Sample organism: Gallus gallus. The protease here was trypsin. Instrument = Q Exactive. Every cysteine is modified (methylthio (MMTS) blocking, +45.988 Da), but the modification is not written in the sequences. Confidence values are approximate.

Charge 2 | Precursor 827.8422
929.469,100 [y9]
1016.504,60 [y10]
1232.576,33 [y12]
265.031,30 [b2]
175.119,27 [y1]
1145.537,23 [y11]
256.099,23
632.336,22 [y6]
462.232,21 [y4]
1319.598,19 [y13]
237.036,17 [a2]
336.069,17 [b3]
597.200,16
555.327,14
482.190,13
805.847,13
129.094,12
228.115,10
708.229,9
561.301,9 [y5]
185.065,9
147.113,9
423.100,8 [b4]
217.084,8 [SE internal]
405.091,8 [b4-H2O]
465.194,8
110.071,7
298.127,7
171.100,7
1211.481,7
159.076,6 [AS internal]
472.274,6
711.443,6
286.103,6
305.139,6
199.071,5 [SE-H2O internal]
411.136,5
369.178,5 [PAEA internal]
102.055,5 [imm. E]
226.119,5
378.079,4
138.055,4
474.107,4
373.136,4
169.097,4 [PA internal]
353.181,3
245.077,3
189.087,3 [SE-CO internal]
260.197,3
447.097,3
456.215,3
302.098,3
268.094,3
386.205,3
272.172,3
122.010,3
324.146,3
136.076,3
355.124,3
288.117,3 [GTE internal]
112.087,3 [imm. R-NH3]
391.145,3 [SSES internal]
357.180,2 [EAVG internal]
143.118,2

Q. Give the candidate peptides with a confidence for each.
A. DCASSESPAEAVGTER (prob. 90%)

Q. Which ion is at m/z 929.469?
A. m/z 929.469 is identified as y9, representing the last 9 residues (PAEAVGTER), charge 1+.

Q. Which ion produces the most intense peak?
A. mz=929.469; ion=y9; description=the last 9 residues (PAEAVGTER), charge 1+